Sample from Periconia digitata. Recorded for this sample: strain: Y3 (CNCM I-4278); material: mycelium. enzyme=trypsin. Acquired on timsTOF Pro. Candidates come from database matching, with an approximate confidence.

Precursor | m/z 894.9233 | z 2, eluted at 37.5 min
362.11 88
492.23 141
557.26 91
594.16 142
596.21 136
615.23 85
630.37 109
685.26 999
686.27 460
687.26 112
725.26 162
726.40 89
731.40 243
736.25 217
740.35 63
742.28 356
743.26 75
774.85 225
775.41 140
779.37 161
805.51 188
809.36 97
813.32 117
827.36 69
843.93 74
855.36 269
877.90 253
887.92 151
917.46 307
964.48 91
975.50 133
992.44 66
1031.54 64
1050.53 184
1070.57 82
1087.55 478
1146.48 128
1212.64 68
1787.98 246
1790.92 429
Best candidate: QLC(cam)DNAGIDATDILNR
Confidence: 90%
Competing matches: nothing close
Formula: C72H121N23O28S
Calculated mass: 1787.8472 Da
Error: -8.5 ppm
Cleavages seen: 4 of 15
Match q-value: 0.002
From protein: T-complex protein 1 subunit eta (PDIGIT_LOCUS12057, A0A9W4UQ31)
Location: 451-466
Protein's organism: Periconia digitata
Precursor neutral mass: 1787.832 Da
Ions assigned: y5 630.37 | b6-NH3 685.26 | y6 731.40 | b7-NH3 742.28 | b8-NH3 855.36 | y8 917.46 | y10 1087.55